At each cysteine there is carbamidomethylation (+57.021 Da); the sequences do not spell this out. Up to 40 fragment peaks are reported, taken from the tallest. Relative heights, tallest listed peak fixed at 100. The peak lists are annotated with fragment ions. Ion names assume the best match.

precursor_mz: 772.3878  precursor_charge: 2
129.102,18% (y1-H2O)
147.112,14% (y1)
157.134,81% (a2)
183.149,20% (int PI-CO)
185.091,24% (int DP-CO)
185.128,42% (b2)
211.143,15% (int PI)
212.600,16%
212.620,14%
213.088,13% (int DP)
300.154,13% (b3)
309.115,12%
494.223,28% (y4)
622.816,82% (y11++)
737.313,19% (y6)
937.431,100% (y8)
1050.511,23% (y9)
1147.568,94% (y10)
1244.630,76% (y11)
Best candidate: AIDPPISIQDSMEK - 99%
Modifications: none
Formula: C66H110N16O24S
Monoisotopic mass: 1542.7600 Da
Intensity explained: 94%
Precursor neutral mass: 1542.761 Da
Order not fixed by the main ion series: A1-I2, S7-I8, Q9-D10, S11-E13

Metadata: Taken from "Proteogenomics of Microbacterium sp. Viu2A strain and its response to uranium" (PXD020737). Organism: Microbacterium sp. Sample details: strain: Viu2A. Enzyme used for proteolysis: trypsin. These spectra were measured on Q Exactive HF.